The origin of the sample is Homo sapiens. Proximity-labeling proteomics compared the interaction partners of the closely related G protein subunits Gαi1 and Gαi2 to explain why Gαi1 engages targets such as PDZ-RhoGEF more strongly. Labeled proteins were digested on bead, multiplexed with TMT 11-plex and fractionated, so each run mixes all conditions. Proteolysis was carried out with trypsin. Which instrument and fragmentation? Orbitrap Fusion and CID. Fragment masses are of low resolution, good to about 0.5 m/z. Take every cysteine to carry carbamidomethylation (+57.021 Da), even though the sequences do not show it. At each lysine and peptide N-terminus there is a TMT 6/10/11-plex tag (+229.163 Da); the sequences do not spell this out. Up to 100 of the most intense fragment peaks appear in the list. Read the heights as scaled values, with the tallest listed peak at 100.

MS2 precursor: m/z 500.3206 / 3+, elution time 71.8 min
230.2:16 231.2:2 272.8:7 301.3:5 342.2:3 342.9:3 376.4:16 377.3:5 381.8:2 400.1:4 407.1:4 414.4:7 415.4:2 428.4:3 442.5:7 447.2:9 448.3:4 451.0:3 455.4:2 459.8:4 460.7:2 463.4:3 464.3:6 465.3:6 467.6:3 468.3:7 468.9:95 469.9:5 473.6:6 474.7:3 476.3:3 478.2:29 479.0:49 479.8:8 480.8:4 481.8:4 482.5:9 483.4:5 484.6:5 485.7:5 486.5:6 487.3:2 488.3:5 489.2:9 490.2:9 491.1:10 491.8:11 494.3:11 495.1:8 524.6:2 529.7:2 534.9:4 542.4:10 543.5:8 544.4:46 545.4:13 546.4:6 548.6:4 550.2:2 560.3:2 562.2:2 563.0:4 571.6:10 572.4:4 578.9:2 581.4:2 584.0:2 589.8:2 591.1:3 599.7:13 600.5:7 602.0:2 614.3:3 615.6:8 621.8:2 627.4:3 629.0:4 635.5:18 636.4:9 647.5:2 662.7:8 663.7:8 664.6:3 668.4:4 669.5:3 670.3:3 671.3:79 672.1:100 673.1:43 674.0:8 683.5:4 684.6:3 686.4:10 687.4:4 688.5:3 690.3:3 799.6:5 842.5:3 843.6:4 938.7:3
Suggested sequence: AIQGSLRPAK, 0.99
Modified residues: only the fixed ones; Precursor error: +0.2 ppm; Intensity explained: 17%; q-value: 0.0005; Protein's organism: Homo sapiens; Neutral mass: 1497.940 Da; Stretches of unproven order: G4-S5
Peak annotations:
301.3,b1
376.4,y1
377.3,y1 13C
414.4,b2
415.4,b2 13C
447.2,y2
478.2,b7^2
542.4,b3
544.4,y3
545.4,y3 13C
686.4,b5
687.4,b5 13C
799.6,b6